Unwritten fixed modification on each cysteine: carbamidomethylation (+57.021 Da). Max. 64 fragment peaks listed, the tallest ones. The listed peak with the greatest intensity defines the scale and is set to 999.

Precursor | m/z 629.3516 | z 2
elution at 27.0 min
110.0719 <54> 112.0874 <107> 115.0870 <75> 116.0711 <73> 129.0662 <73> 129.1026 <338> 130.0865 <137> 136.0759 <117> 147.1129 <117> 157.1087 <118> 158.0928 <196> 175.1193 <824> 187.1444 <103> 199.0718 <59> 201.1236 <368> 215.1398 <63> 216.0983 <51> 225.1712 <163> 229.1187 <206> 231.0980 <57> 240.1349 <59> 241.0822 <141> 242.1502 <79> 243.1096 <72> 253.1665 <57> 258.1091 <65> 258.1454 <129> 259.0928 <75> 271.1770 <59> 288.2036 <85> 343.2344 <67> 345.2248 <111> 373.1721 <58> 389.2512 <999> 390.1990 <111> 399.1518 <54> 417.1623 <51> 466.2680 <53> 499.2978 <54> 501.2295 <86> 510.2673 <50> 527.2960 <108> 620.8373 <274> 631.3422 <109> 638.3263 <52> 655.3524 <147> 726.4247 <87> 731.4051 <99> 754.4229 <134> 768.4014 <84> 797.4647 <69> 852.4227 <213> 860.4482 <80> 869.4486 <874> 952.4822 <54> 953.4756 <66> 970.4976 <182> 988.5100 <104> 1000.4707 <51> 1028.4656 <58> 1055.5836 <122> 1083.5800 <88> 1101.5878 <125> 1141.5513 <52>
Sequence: RLQEQVDTLR (prob. 99%)
Modifications: none
Theoretical neutral mass: 1256.6837 Da
Precursor mass error: +3.9 ppm
Share of listed intensity explained: 63%
Source protein: Ciliary rootlet coiled-coil protein 2 (Crocc2, F6XLV1)
Residues: 1495-1504
Taxon: Mus musculus
Precursor neutral mass: 1256.689 Da
Stretches of unproven order: none
Labelled peaks: 112.09 is Imm-R-NH3 | 157.11 is y1-H2O | 158.09 is y1-NH3 | 175.12 is y1 | 187.14 is int. TL-CO | 215.14 is int. TL | 242.15 is int. LQ | 253.17 is b2-NH3 | 258.11 is int. QE | 271.18 is y2-NH3 | 288.20 is y2 | 389.25 is y3 | 499.30 is a4 | 510.27 is b4-NH3 | 527.30 is b4 | 620.84 is precursor-NH3(2+) | 638.33 is b5-NH3 | 655.35 is b5 | 726.42 is a6 | 731.41 is y6 | 754.42 is b6 | 852.42 is b7-NH3 | 860.45 is y7 | 869.45 is b7 | 952.48 is b8-H2O | 953.48 is b8-NH3 | 970.50 is b8 | 988.51 is y8 | 1055.58 is a9 | 1083.58 is b9 | 1101.59 is y9

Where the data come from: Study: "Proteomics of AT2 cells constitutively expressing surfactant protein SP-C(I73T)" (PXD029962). Species: Mus musculus. Sample conditions: strain: C57BL/6J; material: isolated lung alveolar type 2 cells; genotype: wild type (WT/CreERT). The proteins underwent trypsin digestion. These are HCD spectra acquired on Q Exactive HF.